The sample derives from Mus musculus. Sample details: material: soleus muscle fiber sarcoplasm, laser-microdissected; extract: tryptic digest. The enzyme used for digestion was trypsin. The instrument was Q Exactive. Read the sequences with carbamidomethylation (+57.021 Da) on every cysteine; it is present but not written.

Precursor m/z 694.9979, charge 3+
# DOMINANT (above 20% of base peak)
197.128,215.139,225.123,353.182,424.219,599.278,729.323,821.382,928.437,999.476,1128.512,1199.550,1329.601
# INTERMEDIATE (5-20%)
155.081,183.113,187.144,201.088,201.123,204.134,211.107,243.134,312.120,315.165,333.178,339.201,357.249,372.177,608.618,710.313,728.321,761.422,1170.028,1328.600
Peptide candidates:
#1 ELQAALEEAEASLEHEEGK: 50%
#2 EIQAALEEAEASLEHEEGK: 50%
The sequence fits with Ile and with Leu.
Peak annotations (top candidate):
| m/z | ion |
|---|---|
| 353.182 | b3-H2O+ |
| 215.139 | a2+ |
| 1128.512 | y10+ |
| 999.476 | y9+ |
| 928.437 | y8+ |
| 599.278 | y5+ |
| 1199.550 | y11+ |
| 729.323 | y13++ |
| 424.219 | b4-H2O+ |
| 821.382 | y15++ |
| 225.123 | b2-H2O+ |
| 183.113 | int(SL-H2O) |
| 1328.600 | y12+ |
| 201.123 | int(SL) |
| 372.177 | int(LEE) |
| 243.134 | b2+ |
| 728.321 | y6+ |
| 710.313 | y6-H2O+ |
| 201.088 | int(EA) |
| 204.134 | y2+ |
| 333.178 | y3+ |
| 315.165 | y3-H2O+ |